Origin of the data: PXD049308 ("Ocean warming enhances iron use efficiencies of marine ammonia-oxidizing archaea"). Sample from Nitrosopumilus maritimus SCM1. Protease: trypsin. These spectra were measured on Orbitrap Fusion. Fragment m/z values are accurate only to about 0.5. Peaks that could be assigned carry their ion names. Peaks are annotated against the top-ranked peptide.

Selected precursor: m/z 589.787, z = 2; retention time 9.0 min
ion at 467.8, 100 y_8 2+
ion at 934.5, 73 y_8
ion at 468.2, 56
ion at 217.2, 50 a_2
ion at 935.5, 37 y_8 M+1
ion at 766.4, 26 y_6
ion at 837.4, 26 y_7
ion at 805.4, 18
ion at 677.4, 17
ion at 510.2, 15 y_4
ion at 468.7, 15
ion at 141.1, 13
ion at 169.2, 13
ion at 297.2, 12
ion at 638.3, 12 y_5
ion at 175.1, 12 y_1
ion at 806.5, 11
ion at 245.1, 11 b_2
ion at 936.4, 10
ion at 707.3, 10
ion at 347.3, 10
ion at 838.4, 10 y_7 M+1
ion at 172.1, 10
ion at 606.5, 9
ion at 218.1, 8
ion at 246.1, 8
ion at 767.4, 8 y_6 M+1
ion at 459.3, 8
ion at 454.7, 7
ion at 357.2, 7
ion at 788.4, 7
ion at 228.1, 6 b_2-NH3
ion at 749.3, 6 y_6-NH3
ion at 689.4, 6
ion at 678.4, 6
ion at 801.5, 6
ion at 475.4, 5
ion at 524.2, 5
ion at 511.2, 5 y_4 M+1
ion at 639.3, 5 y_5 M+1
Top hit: MLPAQQGYDR - 0.99
Calculated mass: 1177.5550 Da
Intensity explained: 59%
Cleavages seen: 6 of 9
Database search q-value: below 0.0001
Measured neutral mass: 1177.559 Da
Residues the ladder does not order: M1-L2, G7-D9